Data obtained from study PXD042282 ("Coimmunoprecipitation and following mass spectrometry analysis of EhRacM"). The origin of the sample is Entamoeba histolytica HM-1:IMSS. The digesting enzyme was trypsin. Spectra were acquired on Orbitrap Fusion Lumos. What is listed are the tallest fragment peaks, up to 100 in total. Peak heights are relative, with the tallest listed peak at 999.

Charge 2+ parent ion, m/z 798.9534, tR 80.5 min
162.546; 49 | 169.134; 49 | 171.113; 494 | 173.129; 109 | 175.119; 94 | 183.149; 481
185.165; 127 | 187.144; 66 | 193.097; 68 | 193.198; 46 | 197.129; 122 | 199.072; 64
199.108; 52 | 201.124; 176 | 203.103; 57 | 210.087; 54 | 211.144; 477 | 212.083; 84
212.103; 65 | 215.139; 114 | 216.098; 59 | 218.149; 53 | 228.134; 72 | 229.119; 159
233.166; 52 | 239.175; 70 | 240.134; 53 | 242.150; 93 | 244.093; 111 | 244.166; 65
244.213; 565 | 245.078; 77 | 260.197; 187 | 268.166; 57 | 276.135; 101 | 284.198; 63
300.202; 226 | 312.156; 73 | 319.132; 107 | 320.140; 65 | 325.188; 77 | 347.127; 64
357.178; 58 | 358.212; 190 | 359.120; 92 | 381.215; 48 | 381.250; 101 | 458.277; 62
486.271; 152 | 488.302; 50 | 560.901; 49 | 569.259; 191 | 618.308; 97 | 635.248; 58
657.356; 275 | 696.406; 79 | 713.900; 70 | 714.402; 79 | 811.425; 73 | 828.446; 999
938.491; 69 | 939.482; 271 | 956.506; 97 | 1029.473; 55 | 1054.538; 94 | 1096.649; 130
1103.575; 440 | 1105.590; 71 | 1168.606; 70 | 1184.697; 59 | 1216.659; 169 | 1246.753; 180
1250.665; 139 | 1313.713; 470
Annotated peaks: 260.20 [y2+]; 618.31 [y5+]; 828.45 [y7+]; 956.51 [y8+]; 1103.58 [y9+]; 1216.66 [y10+]; 1313.71 [y11+]; 657.36 [y11++]; 713.90 [y12++]; 171.11 [b2+]; 284.20 [b3+]; 381.25 [b4+]; 811.43 [y7-NH3+]; 938.49 [y8-H2O+]; 939.48 [y8-NH3+]; 325.19 [int(PIN)]; 357.18 [int(INE)]; 358.21 [int(PLF)]; 359.12 [int(NED)]; 486.27 [int(PLFQ)]; 569.26 [int(PINED)]; 696.41 [int(PLFQPI)]; 714.40 [y12++ 13C]
Candidates:
* VALPLFQPINEDIK (prob. 0.99)
Calculated monoisotopic mass: 1595.8923 Da | Precursor mass error: -0.0 ppm | Intensity explained: 46% | Backbone bonds with an ion: 8 of 13 | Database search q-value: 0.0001 | Protein: Thioredoxin domain-containing protein (EHI_175280, B1N3J4) | Neutral mass: 1595.892 Da | Stretches of unproven order: V1-A2, P8-I9, N10-D12, I13-K14